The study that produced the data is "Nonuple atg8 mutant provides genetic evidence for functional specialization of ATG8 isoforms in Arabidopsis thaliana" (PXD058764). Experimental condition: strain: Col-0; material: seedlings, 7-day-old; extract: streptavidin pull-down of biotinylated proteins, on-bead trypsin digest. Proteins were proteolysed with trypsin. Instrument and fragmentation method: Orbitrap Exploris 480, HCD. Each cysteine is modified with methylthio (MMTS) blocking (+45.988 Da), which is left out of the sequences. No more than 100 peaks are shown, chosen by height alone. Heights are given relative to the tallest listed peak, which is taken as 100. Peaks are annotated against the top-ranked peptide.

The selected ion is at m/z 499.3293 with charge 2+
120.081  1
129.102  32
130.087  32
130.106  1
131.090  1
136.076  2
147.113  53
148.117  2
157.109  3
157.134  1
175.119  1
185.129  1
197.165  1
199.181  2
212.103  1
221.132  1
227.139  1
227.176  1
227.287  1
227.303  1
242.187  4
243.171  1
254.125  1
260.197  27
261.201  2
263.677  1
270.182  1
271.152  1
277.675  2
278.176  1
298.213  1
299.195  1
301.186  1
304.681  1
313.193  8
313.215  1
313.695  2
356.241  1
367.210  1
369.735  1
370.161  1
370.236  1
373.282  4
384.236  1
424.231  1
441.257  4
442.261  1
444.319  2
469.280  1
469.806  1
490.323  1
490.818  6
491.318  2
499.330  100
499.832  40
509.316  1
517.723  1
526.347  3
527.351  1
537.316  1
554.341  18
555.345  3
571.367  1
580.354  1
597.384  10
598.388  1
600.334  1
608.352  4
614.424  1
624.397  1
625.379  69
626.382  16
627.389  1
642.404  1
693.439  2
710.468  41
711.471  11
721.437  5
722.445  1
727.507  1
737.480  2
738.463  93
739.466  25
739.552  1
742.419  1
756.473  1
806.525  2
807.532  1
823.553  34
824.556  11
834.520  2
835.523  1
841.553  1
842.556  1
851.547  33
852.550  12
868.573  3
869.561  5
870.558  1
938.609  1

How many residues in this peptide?
9 residues long.

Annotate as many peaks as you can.
147.11 y1 +K; 260.20 y2 +L; 373.28 y3 +L; 444.32 y4 +A; 614.42 y6 +GL; 727.51 y7 +I; 841.55 y8 +N; 271.15 b2 +RN; 384.24 b3 +I; 441.26 b4 +G; 221.13 b4++; 554.34 b5 +L; 277.68 b5++; 625.38 b6 +A; 313.19 b6++; 738.46 b7 +L; 369.74 b7++; 851.55 b8 +L; 129.10 y1-H2O; 130.09 y1-NH3; 242.19 y2-H2O; 243.17 y2-NH3; 254.13 b2-NH3; 367.21 b3-NH3; 424.23 b4-NH3; 537.32 b5-NH3; 608.35 b6-NH3; 304.68 b6-NH3++; 721.44 b7-NH3; 834.52 b8-NH3; 356.24 a3; 526.35 a5; 597.38 a6; 710.47 a7; 823.55 a8; 490.32 p-H2O++; 490.82 p-NH3++; 499.33 p++; 157.13 int LA-CO; 185.13 int LA; 199.18 int LL-CO; 227.18 int LL; 298.21 int LAL; 130.11 y1-H2O M+1; 131.09 y1-NH3 M+1; 148.12 y1 M+1; 261.20 y2 M+1; 278.18 b5++ M+1; 313.70 b6++ M+1; 370.24 b7++ M+1; 442.26 b4 M+1; 491.32 p-NH3++ M+1; 499.83 p++ M+1; 527.35 a5 M+1; 555.35 b5 M+1; 598.39 a6 M+1; 626.38 b6 M+1; 627.39 b6 M+2; 711.47 a7 M+1; 722.45 b7-NH3 M+1; 739.47 b7 M+1; 824.56 a8 M+1; 835.52 b8-NH3 M+1; 842.56 y8 M+1; 852.55 b8 M+1

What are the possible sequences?
RNIGLALLK (0.99)

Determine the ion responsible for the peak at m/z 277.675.
The peak at m/z 277.675 comes from b5++, that is, the first 5 residues (RNIGL), charge 2+.

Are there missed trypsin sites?
Number missed: 1, directly after R1.